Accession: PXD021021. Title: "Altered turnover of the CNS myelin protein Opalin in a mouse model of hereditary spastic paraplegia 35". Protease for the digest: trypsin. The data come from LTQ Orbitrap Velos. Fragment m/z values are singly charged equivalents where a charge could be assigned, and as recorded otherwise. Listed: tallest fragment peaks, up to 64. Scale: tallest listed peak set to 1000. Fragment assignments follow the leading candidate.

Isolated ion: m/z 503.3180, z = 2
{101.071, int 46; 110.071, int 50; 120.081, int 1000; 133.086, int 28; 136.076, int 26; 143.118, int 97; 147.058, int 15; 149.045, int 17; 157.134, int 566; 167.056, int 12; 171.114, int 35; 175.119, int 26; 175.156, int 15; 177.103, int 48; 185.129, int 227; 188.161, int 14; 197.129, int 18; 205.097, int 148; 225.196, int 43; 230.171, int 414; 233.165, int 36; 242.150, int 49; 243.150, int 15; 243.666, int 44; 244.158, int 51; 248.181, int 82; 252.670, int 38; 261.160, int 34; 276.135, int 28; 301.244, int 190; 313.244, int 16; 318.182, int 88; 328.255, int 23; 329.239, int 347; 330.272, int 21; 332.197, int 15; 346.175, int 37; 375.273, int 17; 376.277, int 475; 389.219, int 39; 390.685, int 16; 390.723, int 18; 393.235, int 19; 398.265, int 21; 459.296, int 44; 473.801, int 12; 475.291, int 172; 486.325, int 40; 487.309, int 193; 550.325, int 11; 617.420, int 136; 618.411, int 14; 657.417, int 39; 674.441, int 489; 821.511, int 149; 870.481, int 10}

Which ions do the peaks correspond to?
imm. F at 120.081, a2 at 157.134, y4 at 674.441, y1 at 376.277, cleaved tag at 230.171, b2 at 185.129, y2-NH3 at 487.309, y5 at 821.511, FG internal at 205.097, y3 at 617.420, GL-CO internal at 143.118, LFG internal at 318.182, LQ internal at 242.150, FG-CO internal at 177.103, imm. Q at 101.071, y2-H2O at 486.325, b4 at 389.219, y4-NH3 at 657.417, LF-CO internal at 233.165, GL internal at 171.114, LF internal at 261.160, b3 at 332.197

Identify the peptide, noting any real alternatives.
ALFGLQK[TMT6plex]
Match probability: 85%

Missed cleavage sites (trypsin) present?
None were missed.